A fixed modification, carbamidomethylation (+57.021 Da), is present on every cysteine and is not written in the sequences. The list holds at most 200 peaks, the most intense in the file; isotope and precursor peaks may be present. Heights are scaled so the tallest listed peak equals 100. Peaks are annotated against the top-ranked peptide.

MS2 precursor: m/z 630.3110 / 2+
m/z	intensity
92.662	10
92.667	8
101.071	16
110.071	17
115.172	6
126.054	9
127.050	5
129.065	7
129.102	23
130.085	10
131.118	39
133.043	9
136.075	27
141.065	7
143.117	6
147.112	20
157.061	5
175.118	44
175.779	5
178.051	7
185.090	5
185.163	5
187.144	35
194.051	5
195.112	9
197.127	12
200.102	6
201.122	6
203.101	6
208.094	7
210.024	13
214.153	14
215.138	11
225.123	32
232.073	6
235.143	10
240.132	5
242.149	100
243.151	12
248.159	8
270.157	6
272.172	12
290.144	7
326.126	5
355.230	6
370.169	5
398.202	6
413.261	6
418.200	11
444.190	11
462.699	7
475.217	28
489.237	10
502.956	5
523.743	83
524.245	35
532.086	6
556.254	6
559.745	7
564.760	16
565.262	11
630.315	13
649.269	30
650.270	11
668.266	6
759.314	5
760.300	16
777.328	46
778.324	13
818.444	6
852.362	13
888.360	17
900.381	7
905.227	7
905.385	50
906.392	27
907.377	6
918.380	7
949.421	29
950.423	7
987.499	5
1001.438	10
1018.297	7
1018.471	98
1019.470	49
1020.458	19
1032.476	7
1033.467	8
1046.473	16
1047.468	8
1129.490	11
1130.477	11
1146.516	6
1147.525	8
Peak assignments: 101.071 (immonium Q), 133.043 (immonium C(cam)), 175.118 (y1), 200.102 (internal-AQ), 214.153 (a2), 225.123 (b2-17), 232.073 (internal-CA), 242.149 (b2), 243.151 (b2 isotope), 290.144 (y2), 355.230 (b3), 418.200 (y3), 444.190 (y7-18^2), 489.237 (y4), 564.760 (y9-18^2), 565.262 (y9-18^2 isotope), 649.269 (y5), 650.270 (y5 isotope), 759.314 (y6-18), 760.300 (y6-17), 777.328 (y6), 888.360 (y7-17), 905.385 (y7), 906.392 (y7 isotope), 1001.438 (y8-17), 1018.471 (y8), 1019.470 (y8 isotope), 1129.490 (y9-17), 1146.516 (y9), 1147.525 (y9 isotope)
Candidate peptides:
- IQLQQCAQDR 99%
Modifications: only the fixed ones
Formula: C50H86N18O18S
Calculated mass: 1258.6088 Da
Error: -1.1 ppm
Share of listed intensity explained: 48%
Residues the ladder does not order: none

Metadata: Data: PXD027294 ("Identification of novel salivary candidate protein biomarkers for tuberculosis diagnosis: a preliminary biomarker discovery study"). Species: Homo sapiens. The sample: material: saliva. Digestion was done with trypsin. The fragmentation method was HCD, and the measurements were made on Q Exactive.